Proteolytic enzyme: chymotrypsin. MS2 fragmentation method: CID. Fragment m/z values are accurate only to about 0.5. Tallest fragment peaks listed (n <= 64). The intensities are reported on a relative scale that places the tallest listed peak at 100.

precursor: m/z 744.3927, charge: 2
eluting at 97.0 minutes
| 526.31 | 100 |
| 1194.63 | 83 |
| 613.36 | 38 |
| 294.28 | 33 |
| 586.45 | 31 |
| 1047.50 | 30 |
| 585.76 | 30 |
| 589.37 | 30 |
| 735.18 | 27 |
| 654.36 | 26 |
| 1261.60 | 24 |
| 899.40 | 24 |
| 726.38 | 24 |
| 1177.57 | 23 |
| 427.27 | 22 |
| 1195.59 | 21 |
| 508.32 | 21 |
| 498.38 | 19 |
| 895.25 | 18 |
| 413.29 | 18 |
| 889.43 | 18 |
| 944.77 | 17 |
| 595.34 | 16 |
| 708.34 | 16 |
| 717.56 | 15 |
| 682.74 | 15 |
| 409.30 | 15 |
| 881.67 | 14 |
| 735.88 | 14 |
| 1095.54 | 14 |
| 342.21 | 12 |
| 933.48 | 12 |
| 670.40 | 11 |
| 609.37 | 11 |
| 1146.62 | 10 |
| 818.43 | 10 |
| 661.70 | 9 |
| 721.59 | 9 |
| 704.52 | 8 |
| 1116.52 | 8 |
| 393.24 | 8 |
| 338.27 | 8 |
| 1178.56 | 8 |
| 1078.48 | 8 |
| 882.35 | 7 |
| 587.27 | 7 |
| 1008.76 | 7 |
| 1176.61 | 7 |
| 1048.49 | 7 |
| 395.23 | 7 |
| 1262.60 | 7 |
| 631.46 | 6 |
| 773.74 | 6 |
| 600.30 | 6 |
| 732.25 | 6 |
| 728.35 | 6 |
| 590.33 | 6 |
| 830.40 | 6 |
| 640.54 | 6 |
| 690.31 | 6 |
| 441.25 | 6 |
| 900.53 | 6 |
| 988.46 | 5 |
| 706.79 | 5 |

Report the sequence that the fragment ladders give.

Charge 2+ and m/z 744.3927 put the neutral mass of the precursor at 1486.771 Da.

From the C-terminus, the y series, with water plus one proton (19.018) as its origin:
y2 294.28: +275.26 = a gap that may be C(+57.02) + D, or F + K/Q, or K/Q + M(+15.99) (this step gives no order)
y3 393.24: +98.96 = V
y5 589.37: +196.13 = a gap that may be P + V (this step gives no order)
y6 704.52: +115.15 = D
y7 818.43: +113.91 = N
y8 933.48: +115.05 = D
y9 1047.50: +114.02 = N
y10 1146.62: +99.12 = V
y11 1261.60: +114.98 = D
From the last y ion to the whole peptide (MH+): 226.18 = a gap that may be E + P, or L/I + L/I (this step gives no order)

b series, read from the N-terminus, starting from a proton (1.007):
b? 342.21: +341.20 = an unassigned stretch
b? 441.25: +99.04 = V
b? 670.40: +229.15 = a gap that may be D + N, or K/Q + T (this step gives no order)
b? 899.40: +229.00 = a gap that may be D + N, or K/Q + T (this step gives no order)
b? 1095.54: +196.14 = a gap that may be P + V (this step gives no order)
b? 1194.63: +99.09 = V
Beyond the last b ion, up to the whole peptide (MH+, less water): 275.14 = a gap that may be C(+57.02) + D, or F + K/Q, or K/Q + M(+15.99) (this step gives no order)

These steps get as far as (226.18 Da)DVNDND(196.14 Da)V(275.26 Da), leaving the gaps open.

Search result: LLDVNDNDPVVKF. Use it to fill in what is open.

226.18 Da is LL, whose residues add up to 226.168.
196.14 Da is PV, whose residues add up to 196.121.
275.26 Da is KF, whose residues add up to 275.163.
Calculated mass 1486.767 Da; observed 1486.771 Da.

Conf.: 99%
Labelled peaks:
294.28: y(2)
393.24: y(3)
589.37: y(5)
704.52: y(6)
818.43: y(7)
933.48: y(8)
1047.50: y(9)
1146.62: y(10)
1261.60: y(11)
631.46: y(11)²⁺
342.21: b(3)
441.25: b(4)
670.40: b(6)
899.40: b(8)
1095.54: b(10)
1194.63: b(11)
882.35: b(8)-NH3
1078.48: b(10)-NH3
1176.61: b(11)-H2O
1177.57: b(11)-NH3
413.29: a(4)
590.33: y(5)+i
900.53: b(8)+i
1048.49: y(9)+i
1178.56: b(11)-NH3+i
1195.59: b(11)+i
1262.60: y(11)+i